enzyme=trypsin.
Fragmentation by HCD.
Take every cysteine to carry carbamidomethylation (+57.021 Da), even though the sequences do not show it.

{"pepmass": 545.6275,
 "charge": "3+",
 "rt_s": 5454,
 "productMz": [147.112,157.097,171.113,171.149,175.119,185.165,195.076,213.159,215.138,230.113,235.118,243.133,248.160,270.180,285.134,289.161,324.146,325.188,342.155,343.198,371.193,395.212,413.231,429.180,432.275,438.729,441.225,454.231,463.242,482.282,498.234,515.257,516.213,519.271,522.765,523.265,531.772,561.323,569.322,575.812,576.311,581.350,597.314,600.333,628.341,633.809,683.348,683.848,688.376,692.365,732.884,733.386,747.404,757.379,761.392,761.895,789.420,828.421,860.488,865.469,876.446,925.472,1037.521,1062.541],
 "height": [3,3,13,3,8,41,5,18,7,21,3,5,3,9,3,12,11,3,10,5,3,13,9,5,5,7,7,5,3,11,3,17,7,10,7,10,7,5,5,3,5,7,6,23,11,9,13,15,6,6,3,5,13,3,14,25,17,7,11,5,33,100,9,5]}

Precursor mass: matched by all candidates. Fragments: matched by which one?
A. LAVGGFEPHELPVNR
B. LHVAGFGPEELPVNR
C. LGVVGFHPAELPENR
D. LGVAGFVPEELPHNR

Best fit: C

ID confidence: 99%
Ions assigned:
157.097	int(GV)
171.113	b(2)
175.119	y(1)
215.138	int(EL-CO)
235.118	int(HP)
243.133	int(EL)
270.180	b(3)
285.134	int(FH)
289.161	y(2)
342.155	int(GFH)
441.225	int(VGFH)
454.231	y(8)-H2O++
463.242	y(8)++
498.234	y(4)-NH3
515.257	y(4)
522.765	y(9)-H2O++
531.772	y(9)++
600.333	b(12)-H2O++
628.341	y(5)
633.809	y(11)++
683.348	y(12)++
683.848	y(12)++ isotope
732.884	y(13)++
733.386	y(13)++ isotope
757.379	y(6)
761.392	y(14)++
761.895	y(14)++ isotope
828.421	y(7)
925.472	y(8)
1062.541	y(9)